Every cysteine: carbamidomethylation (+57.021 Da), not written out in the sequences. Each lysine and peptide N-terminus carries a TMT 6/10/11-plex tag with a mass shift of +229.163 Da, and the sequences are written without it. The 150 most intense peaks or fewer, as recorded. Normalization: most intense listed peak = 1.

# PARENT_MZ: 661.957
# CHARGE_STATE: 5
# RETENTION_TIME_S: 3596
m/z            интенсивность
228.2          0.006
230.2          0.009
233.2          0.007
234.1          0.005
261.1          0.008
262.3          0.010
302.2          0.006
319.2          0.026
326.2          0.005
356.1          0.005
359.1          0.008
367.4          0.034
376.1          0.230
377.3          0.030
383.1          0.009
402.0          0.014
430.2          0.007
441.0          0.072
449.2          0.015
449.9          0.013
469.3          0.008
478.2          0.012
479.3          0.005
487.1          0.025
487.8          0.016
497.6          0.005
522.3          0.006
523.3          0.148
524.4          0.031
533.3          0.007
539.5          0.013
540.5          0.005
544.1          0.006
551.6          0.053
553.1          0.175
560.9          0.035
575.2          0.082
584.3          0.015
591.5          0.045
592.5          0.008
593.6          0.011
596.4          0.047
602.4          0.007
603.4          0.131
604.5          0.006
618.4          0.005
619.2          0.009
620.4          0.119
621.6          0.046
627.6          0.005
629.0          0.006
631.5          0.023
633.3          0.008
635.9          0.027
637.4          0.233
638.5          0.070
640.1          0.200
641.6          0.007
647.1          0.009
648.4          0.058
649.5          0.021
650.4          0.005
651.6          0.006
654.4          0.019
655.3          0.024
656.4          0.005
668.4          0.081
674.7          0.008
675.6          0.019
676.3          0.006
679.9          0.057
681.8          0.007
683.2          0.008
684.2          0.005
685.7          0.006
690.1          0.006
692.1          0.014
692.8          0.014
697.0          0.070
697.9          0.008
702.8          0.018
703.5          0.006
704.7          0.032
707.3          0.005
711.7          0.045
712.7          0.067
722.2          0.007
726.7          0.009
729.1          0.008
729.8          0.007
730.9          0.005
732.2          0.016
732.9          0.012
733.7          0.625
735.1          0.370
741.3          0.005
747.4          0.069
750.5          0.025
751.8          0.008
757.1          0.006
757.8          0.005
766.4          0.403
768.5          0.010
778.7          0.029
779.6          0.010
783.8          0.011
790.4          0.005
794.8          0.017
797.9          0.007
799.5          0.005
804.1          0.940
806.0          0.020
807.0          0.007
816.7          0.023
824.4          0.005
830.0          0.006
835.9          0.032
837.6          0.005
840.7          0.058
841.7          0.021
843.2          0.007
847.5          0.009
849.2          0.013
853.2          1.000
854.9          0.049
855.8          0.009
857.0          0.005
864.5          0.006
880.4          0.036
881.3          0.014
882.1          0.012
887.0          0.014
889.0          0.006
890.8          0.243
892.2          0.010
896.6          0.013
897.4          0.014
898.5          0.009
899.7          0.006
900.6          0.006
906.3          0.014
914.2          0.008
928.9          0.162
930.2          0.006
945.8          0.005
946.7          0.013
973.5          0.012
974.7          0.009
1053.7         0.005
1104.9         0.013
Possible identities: unidentified

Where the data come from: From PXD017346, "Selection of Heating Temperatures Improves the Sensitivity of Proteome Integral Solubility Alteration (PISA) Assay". Sample origin: Homo sapiens. Recorded for this sample: material: cell line lysate. Peptides were produced with trypsin as the protease. Setup: Orbitrap Fusion, CID. Fragment tolerance: 0.5 m/z.